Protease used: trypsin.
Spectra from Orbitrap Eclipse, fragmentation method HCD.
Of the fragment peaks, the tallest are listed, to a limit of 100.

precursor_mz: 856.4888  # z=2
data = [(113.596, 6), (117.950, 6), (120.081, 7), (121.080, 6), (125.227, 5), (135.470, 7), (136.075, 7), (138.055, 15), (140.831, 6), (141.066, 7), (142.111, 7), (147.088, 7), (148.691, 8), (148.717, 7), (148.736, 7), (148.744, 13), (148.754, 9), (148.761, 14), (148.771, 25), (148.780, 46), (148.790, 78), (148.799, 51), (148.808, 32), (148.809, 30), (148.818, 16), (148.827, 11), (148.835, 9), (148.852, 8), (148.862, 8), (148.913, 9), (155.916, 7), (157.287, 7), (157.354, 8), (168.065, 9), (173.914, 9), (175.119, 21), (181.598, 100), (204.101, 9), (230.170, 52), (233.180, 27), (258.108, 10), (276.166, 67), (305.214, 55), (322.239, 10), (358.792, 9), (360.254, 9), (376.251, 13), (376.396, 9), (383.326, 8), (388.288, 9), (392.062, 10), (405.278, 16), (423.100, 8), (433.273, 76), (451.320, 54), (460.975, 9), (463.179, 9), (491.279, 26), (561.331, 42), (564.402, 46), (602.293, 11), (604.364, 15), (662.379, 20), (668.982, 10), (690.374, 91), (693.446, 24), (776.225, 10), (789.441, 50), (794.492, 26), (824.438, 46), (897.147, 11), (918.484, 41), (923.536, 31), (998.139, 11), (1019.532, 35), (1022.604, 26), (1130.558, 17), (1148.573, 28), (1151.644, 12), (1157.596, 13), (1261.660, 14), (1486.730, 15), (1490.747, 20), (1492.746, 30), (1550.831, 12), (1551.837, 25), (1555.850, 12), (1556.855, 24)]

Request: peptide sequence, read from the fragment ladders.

Given a precursor m/z of 856.4888 and a charge of 2+, the neutral mass equals 1710.963 Da.

y series, C-terminal end first, starting from the mass of water plus a proton (19.018):
y1 451.320: +432.302 = K(+304.21)
y2 564.402: +113.082 = L/I
y3 693.446: +129.044 = E
y4 794.492: +101.046 = T
y5 923.536: +129.044 = E
y6 1022.604: +99.068 = V
y7 1151.644: +129.040 = E
End of the y ladder to MH+: 560.33 = perhaps Q + Q, after taking off the terminal +304.21

b series | from N-terminus | start H+ (1.007):
b1 433.273: +432.266 = Q with the terminal +304.21
b2 561.331: +128.058 = Q
b3 690.374: +129.043 = E
b4 789.441: +99.067 = V
b5 918.484: +129.043 = E
b6 1019.532: +101.048 = T
b7 1148.573: +129.041 = E
b8 1261.660: +113.087 = L/I
What is left from the last b ion to MH+ less water: 432.30 = K(+304.21)

Answer: the peptide is (tmtpro)-QQEVETELK(tmtpro), with calculated mass 1710.965 Da. Telling L from I takes more than these masses.

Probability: 99%
Assignments: 305.21 (tag ion), 405.28 (a1), 433.27 (b1), 451.32 (y1), 561.33 (b2), 564.40 (y2), 662.38 (a3), 690.37 (b3), 693.45 (y3), 789.44 (b4), 794.49 (y4), 918.48 (b5), 923.54 (y5), 1019.53 (b6), 1022.60 (y6), 1130.56 (b7-H2O), 1148.57 (b7), 1151.64 (y7), 1261.66 (b8)